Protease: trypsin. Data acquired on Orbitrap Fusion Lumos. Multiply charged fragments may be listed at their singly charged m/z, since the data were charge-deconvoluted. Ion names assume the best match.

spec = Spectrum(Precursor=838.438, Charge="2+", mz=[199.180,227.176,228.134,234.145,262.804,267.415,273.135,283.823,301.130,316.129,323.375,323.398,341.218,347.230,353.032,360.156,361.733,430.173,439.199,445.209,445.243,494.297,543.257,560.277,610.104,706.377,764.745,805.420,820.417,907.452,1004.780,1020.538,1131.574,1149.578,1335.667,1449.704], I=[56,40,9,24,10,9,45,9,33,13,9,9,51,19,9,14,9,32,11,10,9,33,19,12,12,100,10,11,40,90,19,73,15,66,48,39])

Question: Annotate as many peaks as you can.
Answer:
234.15 → y2 +SK
347.23 → y3 +L
494.30 → y4 +F
706.38 → y6 +PD
820.42 → y7 +N
907.45 → y8 +S
1020.54 → y9 +I
1149.58 → y10 +E
1335.67 → y11 +W
1449.70 → y12 +N
227.18 → b2 +II
341.22 → b3 +N
1131.57 → y10-H2O
199.18 → a2
228.13 → internal-IN
273.14 → internal-NW-CO
301.13 → internal-NW
316.13 → internal-WE
360.16 → internal-PDF
430.17 → internal-NWE
543.26 → internal-INWE

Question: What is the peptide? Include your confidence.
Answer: IINWEISNPDFLSK
Reliability: 0.99
Other contenders: none

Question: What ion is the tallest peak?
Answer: m/z 706.377: y6, the last 6 residues (PDFLSK), charge 1+.

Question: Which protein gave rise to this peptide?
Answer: Mediator of RNA polymerase II transcription subunit 5 (NUT1, P53114), residues 303 to 316.